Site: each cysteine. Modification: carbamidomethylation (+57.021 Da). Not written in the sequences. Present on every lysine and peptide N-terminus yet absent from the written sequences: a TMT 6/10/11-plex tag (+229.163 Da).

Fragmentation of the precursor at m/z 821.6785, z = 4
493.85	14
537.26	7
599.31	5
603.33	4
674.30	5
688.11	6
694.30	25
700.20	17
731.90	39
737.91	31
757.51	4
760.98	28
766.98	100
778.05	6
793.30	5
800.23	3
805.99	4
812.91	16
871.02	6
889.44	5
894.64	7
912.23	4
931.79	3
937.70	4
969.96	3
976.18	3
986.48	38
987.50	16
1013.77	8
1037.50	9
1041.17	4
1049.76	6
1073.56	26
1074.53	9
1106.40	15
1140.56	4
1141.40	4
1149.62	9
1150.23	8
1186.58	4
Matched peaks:
* 603.33 = y5
* 674.30 = y6 +A
* 889.44 = y8 +SQ
* 986.48 = y9 +P
* 493.85 = y9^2+
* 1073.56 = y10 +S
* 537.26 = y10^2+
* 1186.58 = y11 +L
* 599.31 = b6^2+
* 778.05 = b9^2+ +PLF
* 1049.76 = b14^2+
* 700.20 = b14^3+
* 1106.40 = b15^2+ +L
* 737.91 = b15^3+
* 1149.62 = b16^2+ +S
* 766.98 = b16^3+
* 1037.50 = b24^3+
* 987.50 = y9 iso1
* 1074.53 = y10 iso1
Candidate: HDPNFKPLFPDETTLSPSQAEDLAR
Match probability: 99%
PTMs: only the fixed ones
Chemical formula: C141[13C]8H229N35[15N]2O46
Theoretical neutral mass: 3282.6927 Da
Matched intensity: 63%
Backbone bonds with an ion: 9 of 24
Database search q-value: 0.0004
Precursor neutral mass: 3282.685 Da

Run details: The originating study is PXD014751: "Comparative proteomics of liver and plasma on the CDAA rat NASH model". The analysed material came from Rattus norvegicus. Experimental condition: strain: Han Wistar (RjHan:WI); time: 12 weeks on diet; diet: CDAA and CSAA animals mixed in one TMT plex. Cleaved with trypsin. Fragment spectra were generated by CID and measured on Orbitrap Fusion Lumos. Expect fragment mass errors of up to 0.5 m/z.